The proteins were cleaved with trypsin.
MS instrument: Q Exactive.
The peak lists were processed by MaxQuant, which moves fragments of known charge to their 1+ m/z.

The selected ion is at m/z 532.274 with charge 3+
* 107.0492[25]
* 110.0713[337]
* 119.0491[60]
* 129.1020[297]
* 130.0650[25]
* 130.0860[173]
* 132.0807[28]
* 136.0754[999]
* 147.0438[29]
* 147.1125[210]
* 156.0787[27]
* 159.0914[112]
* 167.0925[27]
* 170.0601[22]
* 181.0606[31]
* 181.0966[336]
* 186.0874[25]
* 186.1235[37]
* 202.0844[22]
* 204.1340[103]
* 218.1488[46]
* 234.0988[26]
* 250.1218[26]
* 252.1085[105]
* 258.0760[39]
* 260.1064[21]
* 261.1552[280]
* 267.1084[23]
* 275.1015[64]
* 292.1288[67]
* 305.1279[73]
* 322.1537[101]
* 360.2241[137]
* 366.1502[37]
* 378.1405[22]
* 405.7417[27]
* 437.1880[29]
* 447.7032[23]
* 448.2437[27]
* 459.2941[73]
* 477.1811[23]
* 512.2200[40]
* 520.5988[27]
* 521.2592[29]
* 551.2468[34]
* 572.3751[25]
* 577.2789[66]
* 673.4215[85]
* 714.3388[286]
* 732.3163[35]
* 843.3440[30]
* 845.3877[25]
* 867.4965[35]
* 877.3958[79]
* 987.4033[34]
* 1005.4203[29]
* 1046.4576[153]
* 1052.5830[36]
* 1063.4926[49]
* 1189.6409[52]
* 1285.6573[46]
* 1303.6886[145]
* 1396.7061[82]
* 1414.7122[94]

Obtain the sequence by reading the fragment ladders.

The precursor, m/z 532.274 with charge state 3+, has neutral mass 1593.800 Da.

Series: y; read from: C-terminus; start: water plus a proton (19.018):
y1 147.1125: +128.0947 = K
y2 204.1340: +57.0215 = G
y3 261.1552: +57.0212 = G
y4 360.2241: +99.0689 = V
y5 459.2941: +99.0700 = V
y6 572.3751: +113.0810 = L/I
y7 673.4215: +101.0464 = T
y9 867.4965: +194.0750 = a gap that could be G + H
y11 1052.5830: +185.0865 = a gap that could be A + N, or G + Q
y12 1189.6409: +137.0579 = H
y ion 1303.6886: +114.0477 = maybe N, or G + G
Step from the last y ion to MH+: 291.12 = a gap that could be Q + Y

Together the steps give (291.12 Da)(114.0477 Da)H(185.0865 Da)(194.0750 Da)TLVVGGK, with each open stretch written as its mass. L = Leu or Ile.

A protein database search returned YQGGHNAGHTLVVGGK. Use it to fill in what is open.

291.12 Da is YQ, whose residues add up to 291.122.
114.0477 Da is GG, whose residues add up to 114.043.
185.0865 Da is NA, whose residues add up to 185.080.
194.0750 Da is GH, whose residues add up to 194.080.
The peptide's calculated mass is 1593.801 Da.

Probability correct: 99%
Assigned peaks:
110.0713	immonium H
129.1020	y1-18
130.0860	y1-17
136.0754	immonium Y
147.1125	y1
186.0874	QG internal
186.1235	y2-18
204.1340	y2
252.1085	HN internal
261.1552	y3
275.1015	b2-17
292.1288	b2
360.2241	y4
366.1502	GGHN internal
405.7417	y8(2+)
459.2941	y5
512.2200	b10(2+)
572.3751	y6
673.4215	y7
867.4965	y9
1005.4203	b10-18
1052.5830	y11
1189.6409	y12
1303.6886	y14
1414.7122	y15-17